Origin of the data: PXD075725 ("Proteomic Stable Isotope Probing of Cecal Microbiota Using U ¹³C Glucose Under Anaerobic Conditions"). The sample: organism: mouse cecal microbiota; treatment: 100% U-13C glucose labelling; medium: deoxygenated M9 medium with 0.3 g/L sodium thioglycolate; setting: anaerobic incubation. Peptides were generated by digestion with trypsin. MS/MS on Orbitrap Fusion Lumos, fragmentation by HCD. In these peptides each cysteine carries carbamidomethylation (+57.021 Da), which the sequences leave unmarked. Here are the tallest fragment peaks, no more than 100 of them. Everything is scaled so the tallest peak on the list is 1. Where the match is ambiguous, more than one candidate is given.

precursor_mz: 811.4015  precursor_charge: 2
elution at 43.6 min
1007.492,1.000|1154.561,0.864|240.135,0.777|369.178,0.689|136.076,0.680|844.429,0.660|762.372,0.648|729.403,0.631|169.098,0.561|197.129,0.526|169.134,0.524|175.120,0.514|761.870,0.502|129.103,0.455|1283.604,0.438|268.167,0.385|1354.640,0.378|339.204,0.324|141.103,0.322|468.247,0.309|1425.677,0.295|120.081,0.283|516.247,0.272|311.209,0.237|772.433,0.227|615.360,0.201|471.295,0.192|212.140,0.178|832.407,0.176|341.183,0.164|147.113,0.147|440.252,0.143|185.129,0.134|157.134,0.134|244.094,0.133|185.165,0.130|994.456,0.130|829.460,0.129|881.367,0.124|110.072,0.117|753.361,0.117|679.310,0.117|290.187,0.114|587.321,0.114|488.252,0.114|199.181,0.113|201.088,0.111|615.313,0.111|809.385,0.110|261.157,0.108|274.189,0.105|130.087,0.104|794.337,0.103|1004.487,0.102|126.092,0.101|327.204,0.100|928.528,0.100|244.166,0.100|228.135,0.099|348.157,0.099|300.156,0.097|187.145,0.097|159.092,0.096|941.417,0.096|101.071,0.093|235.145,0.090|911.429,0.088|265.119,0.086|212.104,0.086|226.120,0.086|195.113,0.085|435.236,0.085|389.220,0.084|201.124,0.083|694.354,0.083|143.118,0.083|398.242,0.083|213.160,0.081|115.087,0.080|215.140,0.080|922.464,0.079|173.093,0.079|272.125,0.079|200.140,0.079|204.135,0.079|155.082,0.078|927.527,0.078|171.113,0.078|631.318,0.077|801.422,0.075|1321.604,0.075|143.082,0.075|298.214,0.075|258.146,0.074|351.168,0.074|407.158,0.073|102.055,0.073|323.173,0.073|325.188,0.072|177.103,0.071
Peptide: VPAAEFYDNGGNLVR (99%)
Modified residues: none; Formula: C72H108N20O23; Intensity explained: 69%; Bond coverage: 11 of 14; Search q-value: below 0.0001; Order taken from the database: G10-L13
Peak assignments:
175.12 y1
274.19 y2
615.36 y6
729.40 y7
844.43 y8
1007.49 y9
1154.56 y10
1283.60 y11
1354.64 y12
1425.68 y13
761.87 y14++
197.13 b2
268.17 b3
339.20 b4
468.25 b5
615.31 b6
753.36 y14-NH3++
169.13 a2
311.21 a4
440.25 a5
587.32 a6
115.09 int. AA-CO
141.10 int. PA-CO
143.08 int. AA
169.10 int. PA
173.09 int. AE-CO
185.17 int. LV-CO
200.14 int. NL-CO
201.09 int. AE
213.16 int. LV
228.14 int. NL
240.14 int. PAA
272.13 int. AAE
327.20 int. NLV
348.16 int. AEF
369.18 int. PAAE
516.25 int. PAAEF
679.31 int. PAAEFY
102.06 immonium E
120.08 immonium F
136.08 immonium Y
762.37 y14++ M+1